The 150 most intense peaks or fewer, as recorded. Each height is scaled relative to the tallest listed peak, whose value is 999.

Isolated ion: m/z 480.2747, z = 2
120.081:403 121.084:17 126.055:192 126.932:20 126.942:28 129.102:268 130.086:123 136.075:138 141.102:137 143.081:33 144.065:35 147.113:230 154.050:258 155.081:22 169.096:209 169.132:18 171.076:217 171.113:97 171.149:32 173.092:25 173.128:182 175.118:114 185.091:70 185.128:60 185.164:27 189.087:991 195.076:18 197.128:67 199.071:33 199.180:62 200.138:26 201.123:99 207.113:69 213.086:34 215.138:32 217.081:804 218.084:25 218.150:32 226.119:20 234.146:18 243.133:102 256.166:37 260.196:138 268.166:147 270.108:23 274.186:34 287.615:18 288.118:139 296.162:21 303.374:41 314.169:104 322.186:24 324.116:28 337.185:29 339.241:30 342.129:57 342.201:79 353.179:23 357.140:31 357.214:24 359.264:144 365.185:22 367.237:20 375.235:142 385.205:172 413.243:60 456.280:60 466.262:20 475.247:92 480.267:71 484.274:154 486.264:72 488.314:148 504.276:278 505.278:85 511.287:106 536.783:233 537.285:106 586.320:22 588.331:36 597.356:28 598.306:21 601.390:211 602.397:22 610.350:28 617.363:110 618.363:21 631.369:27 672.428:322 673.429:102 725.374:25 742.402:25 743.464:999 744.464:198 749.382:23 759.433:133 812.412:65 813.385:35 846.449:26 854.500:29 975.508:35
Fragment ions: 147.11 is y1 | 260.20 is y2 | 359.26 is y3 | 601.39 is y5 | 672.43 is y6 | 743.46 is y7 | 217.08 is b2 | 288.12 is b3 | 129.10 is y1-H2O | 130.09 is y1-NH3 | 854.50 is y8-H2O | 199.07 is b2-H2O | 270.11 is b3-H2O | 189.09 is a2 | 143.08 is internal AA | 185.13 is internal AL | 215.14 is internal LE-CO | 243.13 is internal LE | 256.17 is internal AAL | 296.16 is internal ALE-H2O | 314.17 is internal ALE | 342.20 is internal LEV | 385.21 is internal EAAL | 218.08 is b2+i | 602.40 is y5+i | 673.43 is y6+i | 744.46 is y7+i
Assignment: SEAALEVLK (high)
Share of listed intensity explained: 50%
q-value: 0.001
Observed mass: 958.535 Da

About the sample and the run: Protease: trypsin. Fragmented using HCD.